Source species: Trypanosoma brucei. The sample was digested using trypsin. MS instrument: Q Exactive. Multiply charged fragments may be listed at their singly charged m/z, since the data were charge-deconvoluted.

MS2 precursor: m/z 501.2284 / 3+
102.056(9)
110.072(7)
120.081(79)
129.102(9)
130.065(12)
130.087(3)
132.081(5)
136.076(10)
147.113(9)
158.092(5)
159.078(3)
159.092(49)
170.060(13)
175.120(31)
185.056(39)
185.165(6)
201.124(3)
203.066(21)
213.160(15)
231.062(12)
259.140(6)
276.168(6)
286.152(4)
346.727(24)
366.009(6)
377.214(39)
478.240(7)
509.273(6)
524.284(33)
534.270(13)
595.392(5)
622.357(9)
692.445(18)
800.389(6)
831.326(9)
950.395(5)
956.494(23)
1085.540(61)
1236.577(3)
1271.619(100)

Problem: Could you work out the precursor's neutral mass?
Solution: (m/z − 1.00728) × 3 = 1500.663 Da.

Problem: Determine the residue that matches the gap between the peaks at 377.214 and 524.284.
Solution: The observed gap, 147.070, agrees with the residue mass of phenylalanine (F), 147.068.

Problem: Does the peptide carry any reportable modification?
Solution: None to report.

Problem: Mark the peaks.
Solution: 175.120: y1 | 276.168: y2 | 377.214: y3 | 524.284: y4 | 800.389: y6 | 956.494: y7 | 1085.540: y8 | 1271.619: y9 | 231.062: b2 | 831.326: b6 | 158.092: y1-NH3 | 259.140: y2-NH3 | 534.270: y8-H2O^2+ | 203.066: a2 | 286.152: int ER | 102.056: imm. E | 120.081: imm. F | 159.092: imm. W

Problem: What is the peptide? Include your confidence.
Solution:
* DDWEREFFTTR [99%]

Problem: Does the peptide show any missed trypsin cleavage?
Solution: 1; cleavage was missed after R5.

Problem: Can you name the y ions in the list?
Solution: y1, y2, y3, y4, y6, y7, y8 and y9.